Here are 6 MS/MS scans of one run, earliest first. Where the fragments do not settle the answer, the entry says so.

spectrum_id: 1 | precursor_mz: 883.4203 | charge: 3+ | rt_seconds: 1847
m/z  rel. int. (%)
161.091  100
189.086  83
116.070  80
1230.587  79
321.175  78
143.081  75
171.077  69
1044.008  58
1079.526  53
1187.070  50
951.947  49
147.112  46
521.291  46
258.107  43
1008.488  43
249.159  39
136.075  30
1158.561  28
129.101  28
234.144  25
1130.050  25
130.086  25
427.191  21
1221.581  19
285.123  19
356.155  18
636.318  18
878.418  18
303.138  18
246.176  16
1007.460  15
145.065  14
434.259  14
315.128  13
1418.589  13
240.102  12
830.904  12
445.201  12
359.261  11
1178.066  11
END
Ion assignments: no assignments
Peptide candidates: unknown

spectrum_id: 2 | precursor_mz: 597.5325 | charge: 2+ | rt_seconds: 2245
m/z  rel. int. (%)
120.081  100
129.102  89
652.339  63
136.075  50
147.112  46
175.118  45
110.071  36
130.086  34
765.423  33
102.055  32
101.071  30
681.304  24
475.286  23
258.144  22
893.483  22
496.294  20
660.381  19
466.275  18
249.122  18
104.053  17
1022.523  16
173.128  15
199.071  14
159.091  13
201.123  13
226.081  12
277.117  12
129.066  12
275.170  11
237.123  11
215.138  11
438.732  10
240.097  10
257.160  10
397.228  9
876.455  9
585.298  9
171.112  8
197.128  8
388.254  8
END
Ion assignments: no assignments
Peptide candidates: unknown

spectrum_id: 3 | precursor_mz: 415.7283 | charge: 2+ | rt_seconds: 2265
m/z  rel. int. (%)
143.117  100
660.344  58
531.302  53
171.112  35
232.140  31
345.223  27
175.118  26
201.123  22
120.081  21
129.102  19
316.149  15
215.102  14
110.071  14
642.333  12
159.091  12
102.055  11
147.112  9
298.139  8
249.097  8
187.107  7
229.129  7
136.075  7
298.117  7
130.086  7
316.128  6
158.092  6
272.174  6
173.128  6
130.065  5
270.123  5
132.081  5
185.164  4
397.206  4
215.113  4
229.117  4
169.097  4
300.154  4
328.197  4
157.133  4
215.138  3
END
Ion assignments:
imm. E: 102.055
a2: 143.117
y1-NH3: 158.092
imm. W: 159.091
b2: 171.112
y1: 175.118
y2-NH3: 215.113
y2: 232.140
int EW-H2O: 298.117
b3: 300.154
int EW: 316.128
y3-NH3: 328.197
y3: 345.223
y4: 531.302
y5-H2O: 642.333
y5: 660.344
Peptide candidates:
  GLEWLGR (high, 85%)
Modified residues: none
Molecular formula: C38H59N11O10
Theoretical neutral mass: 829.4446 Da
Mass error: -3.1 ppm
Backbone bonds with an ion: 5 of 6

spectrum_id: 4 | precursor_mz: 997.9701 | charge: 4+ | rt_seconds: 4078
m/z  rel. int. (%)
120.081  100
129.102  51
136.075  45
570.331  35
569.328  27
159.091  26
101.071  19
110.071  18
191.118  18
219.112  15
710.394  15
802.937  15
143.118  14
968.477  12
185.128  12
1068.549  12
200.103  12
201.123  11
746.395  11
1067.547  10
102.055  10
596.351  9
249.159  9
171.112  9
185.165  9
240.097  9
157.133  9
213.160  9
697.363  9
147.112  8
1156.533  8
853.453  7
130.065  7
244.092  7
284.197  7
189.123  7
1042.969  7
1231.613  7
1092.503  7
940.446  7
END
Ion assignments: no assignments
Peptide candidates: no confident match

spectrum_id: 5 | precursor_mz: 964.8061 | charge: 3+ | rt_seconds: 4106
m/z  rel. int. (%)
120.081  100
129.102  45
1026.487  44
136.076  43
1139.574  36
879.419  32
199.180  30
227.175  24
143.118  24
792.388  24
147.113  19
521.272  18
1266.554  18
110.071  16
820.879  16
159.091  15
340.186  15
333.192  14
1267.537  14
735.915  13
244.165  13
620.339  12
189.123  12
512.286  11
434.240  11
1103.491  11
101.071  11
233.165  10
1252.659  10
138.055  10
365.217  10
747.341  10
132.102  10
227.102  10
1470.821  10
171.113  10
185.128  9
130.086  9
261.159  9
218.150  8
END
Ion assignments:
imm. Q: 101.071
imm. F: 120.081
y1-H2O: 129.102
y1-NH3: 130.086
imm. Y: 136.076
y1: 147.113
imm. W: 159.091
a2: 199.180
b2: 227.175
int FI-CO: 233.165
int FI: 261.159
y2: 333.192
y3: 434.240
y4: 521.272
y5: 620.339
y7: 792.388
y8: 879.419
y9: 1026.487
y10: 1139.574
y11: 1252.659
Peptide candidates:
  ILEDMQEEDYLNFILFSGDVSTWK (high, 90%)
Modified residues: none
Molecular formula: C132H194N28O43S
Theoretical neutral mass: 2891.3575 Da
Mass error: +13.5 ppm
Backbone bonds with an ion: 11 of 23
From protein: Inter-alpha-trypsin inhibitor heavy chain H3 (ITIH3, Q06033)
Location: 310-333

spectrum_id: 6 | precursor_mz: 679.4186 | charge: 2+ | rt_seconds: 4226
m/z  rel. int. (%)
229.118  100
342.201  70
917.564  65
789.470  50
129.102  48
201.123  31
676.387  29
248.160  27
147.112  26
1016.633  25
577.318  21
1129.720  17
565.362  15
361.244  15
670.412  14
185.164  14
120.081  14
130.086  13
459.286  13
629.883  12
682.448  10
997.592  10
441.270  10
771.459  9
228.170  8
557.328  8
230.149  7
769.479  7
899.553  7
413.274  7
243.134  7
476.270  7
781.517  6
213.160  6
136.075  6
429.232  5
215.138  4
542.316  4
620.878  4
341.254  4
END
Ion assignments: no assignments
Peptide candidates: unidentified

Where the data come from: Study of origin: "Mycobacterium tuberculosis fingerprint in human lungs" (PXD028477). Species listed for the study: Homo sapiens and Mycobacterium tuberculosis H37Rv. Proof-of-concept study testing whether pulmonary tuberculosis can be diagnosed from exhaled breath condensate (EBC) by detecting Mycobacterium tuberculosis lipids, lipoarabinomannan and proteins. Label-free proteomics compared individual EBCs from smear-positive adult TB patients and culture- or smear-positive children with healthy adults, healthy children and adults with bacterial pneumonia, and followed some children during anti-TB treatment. Experimental condition: material: exhaled breath condensate; extract: total protein, trypsin digest. Proteolytic enzyme: trypsin. The instrument in this experiment was Q Exactive HF-X.